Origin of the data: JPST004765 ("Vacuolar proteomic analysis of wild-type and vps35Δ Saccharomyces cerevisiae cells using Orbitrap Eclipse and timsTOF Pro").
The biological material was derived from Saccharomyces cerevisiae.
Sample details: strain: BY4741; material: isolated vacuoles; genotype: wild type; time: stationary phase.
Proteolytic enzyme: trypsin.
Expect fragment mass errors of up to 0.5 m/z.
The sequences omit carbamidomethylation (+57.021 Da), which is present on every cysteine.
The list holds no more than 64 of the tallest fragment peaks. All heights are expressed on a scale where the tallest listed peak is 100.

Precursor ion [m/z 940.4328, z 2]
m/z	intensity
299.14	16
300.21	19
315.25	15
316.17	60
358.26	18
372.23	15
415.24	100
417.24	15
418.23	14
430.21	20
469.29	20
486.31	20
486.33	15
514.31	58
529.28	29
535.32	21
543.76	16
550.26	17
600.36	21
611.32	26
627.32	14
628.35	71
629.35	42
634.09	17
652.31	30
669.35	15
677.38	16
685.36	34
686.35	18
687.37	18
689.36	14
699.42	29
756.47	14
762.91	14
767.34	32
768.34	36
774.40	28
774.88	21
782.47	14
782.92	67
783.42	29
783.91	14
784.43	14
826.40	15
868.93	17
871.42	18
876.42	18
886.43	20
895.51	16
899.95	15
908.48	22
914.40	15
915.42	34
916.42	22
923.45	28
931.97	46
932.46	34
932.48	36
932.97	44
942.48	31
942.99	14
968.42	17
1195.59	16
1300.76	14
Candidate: WEVVNGPLAFDSM(+15.99)ENR
Estimated confidence: very high, 99%
Formula: C82H122N22O27S
Calculated mass: 1878.8570 Da
Mass error: -3.2 ppm
Intensity explained: 39%
Neutral mass: 1878.851 Da
Ion assignments: b3 (415.24); b5 (628.35); y14(2+) (782.92); b2 (316.17); b4 (514.31); b6 (685.36); y6 (767.34); y5 (652.31); b5-17 (611.32); a5 (600.36); a4 (486.31); b6 isotope (686.35); y8-17 (968.42); b8 (895.51); y10 (1195.59); y7 (914.40); b7 (782.47); y3 (418.23)